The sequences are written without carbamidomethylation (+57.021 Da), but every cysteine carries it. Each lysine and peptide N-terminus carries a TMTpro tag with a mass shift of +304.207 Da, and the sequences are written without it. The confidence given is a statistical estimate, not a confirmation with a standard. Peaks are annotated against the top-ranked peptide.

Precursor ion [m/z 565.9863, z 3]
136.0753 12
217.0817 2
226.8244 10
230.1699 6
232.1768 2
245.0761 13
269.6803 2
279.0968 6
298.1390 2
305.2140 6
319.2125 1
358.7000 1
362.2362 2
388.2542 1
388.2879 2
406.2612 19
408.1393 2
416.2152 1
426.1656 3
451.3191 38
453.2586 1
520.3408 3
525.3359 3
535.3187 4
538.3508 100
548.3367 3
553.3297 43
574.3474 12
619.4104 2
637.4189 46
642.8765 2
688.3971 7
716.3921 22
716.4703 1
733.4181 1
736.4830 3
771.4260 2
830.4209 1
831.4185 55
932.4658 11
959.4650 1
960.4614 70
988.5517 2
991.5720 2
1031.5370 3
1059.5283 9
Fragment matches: y1 = 451.32, y2 = 538.35, y2++ = 269.68, y3 = 637.42, y3++ = 319.21, y4 = 736.48, b1 = 406.26, b2 = 553.33, b3 = 716.39, b4 = 831.42, b5 = 960.46, b6 = 1059.53, y2-H2O = 520.34, y3-H2O = 619.41, b2-H2O = 535.32, a2 = 525.34, a3 = 688.40, a5 = 932.47, a6 = 1031.54, int. DE-CO = 217.08, int. DE = 245.08, int. YD = 279.10, int. YDE = 408.14, int. FYD = 426.17, imm Y = 136.08, intact tag = 305.21
Leading candidate: TFYDEVVSK (0.99)
Chemical formula: C66[13C]14H124N12[15N]4O23 | Monoisotopic mass: 1694.9376 Da | Precursor error: -0.3 ppm | Matched intensity: 90% | Bonds covered: 8 of 8 | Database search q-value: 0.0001 | Protein match: Uncharacterized protein (Bd0635, Q6MQ49) | Protein positions: 196-204 | Neutral mass: 1694.937 Da | Order not shown by the fragments: none

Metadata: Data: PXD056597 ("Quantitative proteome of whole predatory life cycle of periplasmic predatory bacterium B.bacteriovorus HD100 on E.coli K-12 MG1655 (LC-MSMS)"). Sample species: Bdellovibrio bacteriovorus HD100. The sample: strain: HD100 and K-12 MG1655; material: cell pellet; genotype: wild type; medium: Ca/HEPES buffer. Proteins were digested with trypsin. The mass spectrometer was Orbitrap Fusion Lumos.